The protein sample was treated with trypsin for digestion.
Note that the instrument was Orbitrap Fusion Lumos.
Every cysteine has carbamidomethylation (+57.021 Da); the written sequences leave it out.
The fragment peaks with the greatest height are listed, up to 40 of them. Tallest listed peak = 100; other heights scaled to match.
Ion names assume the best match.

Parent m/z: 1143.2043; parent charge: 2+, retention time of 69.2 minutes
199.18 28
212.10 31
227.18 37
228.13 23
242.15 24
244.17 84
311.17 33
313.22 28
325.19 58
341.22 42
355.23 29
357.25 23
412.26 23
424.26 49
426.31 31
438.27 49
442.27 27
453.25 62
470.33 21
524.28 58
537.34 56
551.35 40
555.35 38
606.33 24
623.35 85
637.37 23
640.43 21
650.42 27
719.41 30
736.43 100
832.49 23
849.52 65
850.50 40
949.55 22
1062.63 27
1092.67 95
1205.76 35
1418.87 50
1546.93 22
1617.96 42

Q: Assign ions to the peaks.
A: 1092.67 = y10; 623.35 = int. PNIQAV; 244.17 = y2; 849.52 = b9-H2O; 453.25 = int. PNIQ; 325.19 = int. LPN; 524.28 = int. PNIQA; 537.34 = b6-H2O; 1418.87 = y14; 424.26 = int. VLPN; 438.27 = int. LPNI; 341.22 = int. LAGV; 1617.96 = y16; 850.50 = b9-NH3; 555.35 = b6; 227.18 = b2; 1205.76 = y11; 212.10 = int. PN; 355.23 = b4; 199.18 = a2; 1062.63 = b12-H2O; 650.42 = b7-H2O; 242.15 = int. IQ; 228.13 = int. NI; 357.25 = y3; 412.26 = int. IQAV; 1546.93 = y15; 470.33 = y4

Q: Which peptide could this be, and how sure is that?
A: LLAGVTIAQGGVLPNIQAVLLPK (0.99)

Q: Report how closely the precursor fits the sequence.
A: With a calculated m/z of 1143.2014, the error comes to +2.5 ppm.

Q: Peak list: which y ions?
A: y2, y3, y4, y10, y11, y14, y15 and y16.

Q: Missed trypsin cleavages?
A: It has none.

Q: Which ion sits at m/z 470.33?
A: m/z 470.33 represents y4, namely the last 4 residues (LLPK), charge 1+.